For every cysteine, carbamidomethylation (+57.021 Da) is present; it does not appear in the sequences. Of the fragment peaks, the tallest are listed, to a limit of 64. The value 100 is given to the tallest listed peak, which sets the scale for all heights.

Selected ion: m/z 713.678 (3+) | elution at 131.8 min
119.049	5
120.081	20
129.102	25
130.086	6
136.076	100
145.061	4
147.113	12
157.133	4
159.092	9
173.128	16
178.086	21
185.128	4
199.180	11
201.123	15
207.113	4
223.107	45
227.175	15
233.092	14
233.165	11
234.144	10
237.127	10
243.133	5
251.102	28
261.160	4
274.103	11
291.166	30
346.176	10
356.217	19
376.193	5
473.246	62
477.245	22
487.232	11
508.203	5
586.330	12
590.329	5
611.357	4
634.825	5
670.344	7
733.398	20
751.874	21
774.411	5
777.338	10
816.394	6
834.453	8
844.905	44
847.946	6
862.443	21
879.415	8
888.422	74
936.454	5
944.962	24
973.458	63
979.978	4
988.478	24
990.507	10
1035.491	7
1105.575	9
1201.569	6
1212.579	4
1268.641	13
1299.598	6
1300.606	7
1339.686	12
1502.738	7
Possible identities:
* YSLSGEYAYDRPFLWGSK - 99%
Modifications: none
Share of listed intensity explained: 64%
Bonds covered: 15 of 17
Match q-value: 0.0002
Observed mass: 2138.012 Da
Residues the ladder does not order: D10-R11, P12-F13
Fragment ions:
imm(F): 120.081
y(1)-18: 129.102
y(1)-17: 130.086
imm(Y): 136.076
SG internal: 145.061
y(1): 147.113
imm(W): 159.092
SL-28 internal: 173.128
SL internal: 201.123
a(2): 223.107
b(2)-18: 233.092
FL-28 internal: 233.165
y(2): 234.144
b(2): 251.102
FL internal: 261.160
SGE internal: 274.103
y(3): 291.166
b(3)-18: 346.176
y(4): 477.245
y(5): 590.329
y(10)(2+): 634.825
y(11)(2+): 670.344
y(12)(2+): 751.874
y(13)(2+): 816.394
y(7): 834.453
y(14)(2+): 844.905
y(15)-18(2+): 879.415
y(15)(2+): 888.422
y(16)-17(2+): 936.454
y(16)(2+): 944.962
y(17)(2+): 988.478
y(9): 1105.575
y(10): 1268.641
y(11): 1339.686
y(12): 1502.738

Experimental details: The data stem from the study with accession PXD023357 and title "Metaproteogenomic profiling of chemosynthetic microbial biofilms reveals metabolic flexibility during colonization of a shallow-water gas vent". The sample: organism: microbial mat metagenome (Epsilon- and Gammaproteobacteria); material: filamentous microbial biofilm; setting: shallow-water marine gas vent, about 3 m depth; extract: total protein, Laemmli buffer and urea, in-gel trypsin digest; method: label-free nanoLC-MS/MS, C18, Q Exactive HF, data-dependent acquisition. Protease used: trypsin.